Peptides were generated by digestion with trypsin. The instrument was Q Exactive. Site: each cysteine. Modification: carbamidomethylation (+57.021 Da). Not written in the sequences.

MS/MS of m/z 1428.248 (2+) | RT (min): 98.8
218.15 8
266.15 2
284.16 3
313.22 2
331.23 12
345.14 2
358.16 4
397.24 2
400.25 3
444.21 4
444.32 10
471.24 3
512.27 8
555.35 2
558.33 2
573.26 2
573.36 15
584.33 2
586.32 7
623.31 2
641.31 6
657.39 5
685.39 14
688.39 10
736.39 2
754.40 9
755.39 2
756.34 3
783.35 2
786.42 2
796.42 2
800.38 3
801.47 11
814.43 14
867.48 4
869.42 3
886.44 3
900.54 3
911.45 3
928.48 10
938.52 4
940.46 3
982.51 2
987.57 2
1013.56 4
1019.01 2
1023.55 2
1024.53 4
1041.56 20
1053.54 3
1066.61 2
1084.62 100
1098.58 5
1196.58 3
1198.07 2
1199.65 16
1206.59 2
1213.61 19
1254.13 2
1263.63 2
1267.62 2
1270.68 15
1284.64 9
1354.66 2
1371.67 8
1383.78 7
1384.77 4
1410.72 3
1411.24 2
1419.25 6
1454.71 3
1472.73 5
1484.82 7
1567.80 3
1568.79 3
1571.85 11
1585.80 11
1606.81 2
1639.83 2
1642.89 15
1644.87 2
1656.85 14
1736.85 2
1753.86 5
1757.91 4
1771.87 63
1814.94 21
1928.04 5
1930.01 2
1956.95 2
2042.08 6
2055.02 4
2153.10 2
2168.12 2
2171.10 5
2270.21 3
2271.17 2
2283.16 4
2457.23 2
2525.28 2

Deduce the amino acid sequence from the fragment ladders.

A precursor at m/z 1428.248 with charge 2+ means a neutral mass of 2854.481 Da.

Take water plus a proton (19.018) as the start and read the y series from the C-terminus:
y2 218.15: +199.13 = a gap (could be A + K, in either order)
y3 331.23: +113.08 = L/I
y4 444.32: +113.09 = L/I
y5 573.36: +129.04 = E
y6 688.39: +115.03 = D
y7 801.47: +113.08 = L/I
y8 900.54: +99.07 = V
y9 987.57: +87.03 = S
y10 1084.62: +97.05 = P
y11 1199.65: +115.03 = D
y12 1270.68: +71.03 = A
y13 1383.78: +113.10 = L/I
y14 1484.82: +101.04 = T
y15 1571.85: +87.03 = S
y16 1642.89: +71.04 = A
y17 1757.91: +115.02 = D
y18 1814.94: +57.03 = G
y19 1928.04: +113.10 = L/I
y20 2042.08: +114.04 = N
Subtract the last y ion from the whole peptide (MH+): 813.41 = a gap, left open

The b series is read from the N-terminus and starts from a proton (1.007):
b ion 313.22: +312.21 = tentatively R + R
b ion 400.25: +87.03 = S
b ion 586.32: +186.07 = a gap (could be W, or A + D, or E + G, in either order)
b ion 685.39: +99.07 = V
b ion 814.43: +129.04 = E
b ion 928.48: +114.05 = N
b ion 1041.56: +113.08 = L/I
b ion 1098.58: +57.02 = G
b ion 1213.61: +115.03 = D
b ion 1284.64: +71.03 = A
b ion 1371.67: +87.03 = S
b ion 1472.73: +101.06 = T
b ion 1585.80: +113.07 = L/I
b ion 1656.85: +71.05 = A
b ion 1771.87: +115.02 = D
b ion 2055.02: +283.15 = a gap (could be P + W, in either order)
b ion 2168.12: +113.10 = L/I
b ion 2283.16: +115.04 = D
b ion 2525.28: +242.12 = a gap (could be E + L/I, or K + N, or N + Q, in either order)
MH+ minus water minus the last b ion: 312.20 = tentatively R + R

Together the steps give [gap 312.21]S[gap 186.07]VENLGDASTLADPSVLDELL[gap 199.13], with each open stretch written as its mass. I and L are not distinguished.

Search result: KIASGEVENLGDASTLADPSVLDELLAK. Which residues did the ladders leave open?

312.21: KIA, 312.216 by calculation
186.07: GE, 186.064 by calculation
199.13: AK, 199.132 by calculation
Its calculated mass is 2854.481 Da, and the precursor gives 2854.481.

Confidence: 0.99
Peaks accounted for: [(218.15, "y2+"), (266.15, "PSV-H2O internal"), (284.16, "PSV internal"), (313.22, "b3+"), (331.23, "y3+"), (345.14, "ASGE internal"), (358.16, "EVE internal"), (397.24, "PSVL internal"), (400.25, "b4+"), (444.32, "y4+"), (471.24, "LDEL internal"), (512.27, "PSVLD internal"), (555.35, "y5-H2O+"), (558.33, "a6+"), (573.36, "y5+"), (586.32, "b6+"), (641.31, "PSVLDE internal"), (657.39, "a7+"), (685.39, "b7+"), (688.39, "y6+"), (786.42, "y15++"), (796.42, "b8-H2O+"), (801.47, "y7+"), (814.43, "b8+"), (886.44, "b18++"), (900.54, "y8+"), (911.45, "b9-NH3+"), (928.48, "b9+"), (987.57, "y9+"), (1013.56, "a10+"), (1019.01, "b21-H2O++"), (1023.55, "b10-H2O+"), (1024.53, "b10-NH3+"), (1041.56, "b10+"), (1066.61, "y10-H2O+"), (1084.62, "y10+"), (1098.58, "b11+"), (1196.58, "b12-NH3+"), (1198.07, "b24-NH3++"), (1199.65, "y11+"), (1206.59, "b24++"), (1213.61, "b12+"), (1254.13, "b25-H2O++"), (1263.63, "y25-NH3++"), (1267.62, "b13-NH3+"), (1270.68, "y12+"), (1284.64, "b13+"), (1354.66, "b14-NH3+"), (1371.67, "b14+"), (1383.78, "y13+"), (1419.25, "precursor-H2O++"), (1454.71, "b15-H2O+"), (1472.73, "b15+"), (1484.82, "y14+"), (1567.80, "b16-H2O+"), (1568.79, "b16-NH3+"), (1571.85, "y15+"), (1585.80, "b16+"), (1639.83, "b17-NH3+"), (1642.89, "y16+"), (1656.85, "b17+"), (1753.86, "b18-H2O+"), (1757.91, "y17+"), (1771.87, "b18+"), (1814.94, "y18+"), (1928.04, "y19+"), (2042.08, "y20+"), (2055.02, "b21+"), (2153.10, "y21-H2O+"), (2168.12, "b22+"), (2171.10, "y21+"), (2283.16, "b23+"), (2525.28, "b25+")]